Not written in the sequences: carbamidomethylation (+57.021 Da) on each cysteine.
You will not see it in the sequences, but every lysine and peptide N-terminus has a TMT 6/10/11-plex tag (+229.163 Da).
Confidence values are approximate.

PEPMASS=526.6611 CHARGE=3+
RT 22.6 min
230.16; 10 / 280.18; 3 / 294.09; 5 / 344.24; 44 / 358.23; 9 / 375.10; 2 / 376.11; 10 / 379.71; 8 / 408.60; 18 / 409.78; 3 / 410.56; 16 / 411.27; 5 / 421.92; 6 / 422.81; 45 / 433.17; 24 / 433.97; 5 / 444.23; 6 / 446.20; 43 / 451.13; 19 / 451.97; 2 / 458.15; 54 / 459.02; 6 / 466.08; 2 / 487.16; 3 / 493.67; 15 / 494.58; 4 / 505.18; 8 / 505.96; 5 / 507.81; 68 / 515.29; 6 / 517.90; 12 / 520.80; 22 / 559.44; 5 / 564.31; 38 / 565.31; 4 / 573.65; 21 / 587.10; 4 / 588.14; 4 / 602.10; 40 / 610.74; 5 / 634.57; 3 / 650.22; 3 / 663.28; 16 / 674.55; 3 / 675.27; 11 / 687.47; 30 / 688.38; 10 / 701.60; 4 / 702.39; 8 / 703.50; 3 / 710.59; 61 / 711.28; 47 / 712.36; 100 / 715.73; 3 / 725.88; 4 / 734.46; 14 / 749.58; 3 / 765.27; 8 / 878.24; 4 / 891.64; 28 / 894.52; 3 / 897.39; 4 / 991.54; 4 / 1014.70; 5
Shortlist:
1. KQEAVMGK (near certain)
Modified residues: only the fixed ones
Theoretical neutral mass: 1576.9579 Da
Mass error: +2.2 ppm
Cleavages seen: 6 of 7
Neutral mass: 1576.961 Da
Peak annotations: {"b5++": 507.81, "b4++": 458.15, "b3++": 422.81, "b7++": 602.10, "y3": 564.31, "a2": 687.47, "y2": 433.17, "precursor-H2O+++": 520.80, "b6++": 573.65, "y4": 663.28, "y5": 734.46, "y1": 376.11, "y1-H2O or b2++": 358.23, "a1": 559.44, "b5": 1014.70, "y3 isotope": 565.31, "y7": 991.54}

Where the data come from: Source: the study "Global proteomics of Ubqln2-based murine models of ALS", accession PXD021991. Species in the dataset: Homo sapiens and Mus musculus. Experimental condition: material: hippocampus; tmt channels: Ubqln2 knockout and wild type littermates mixed; method: TMT10-plex SPS-MS3, Orbitrap Fusion; fraction: 1. The proteins underwent trypsin digestion. Which fragmentation method? CID. Fragment masses are of low resolution, good to about 0.5 m/z.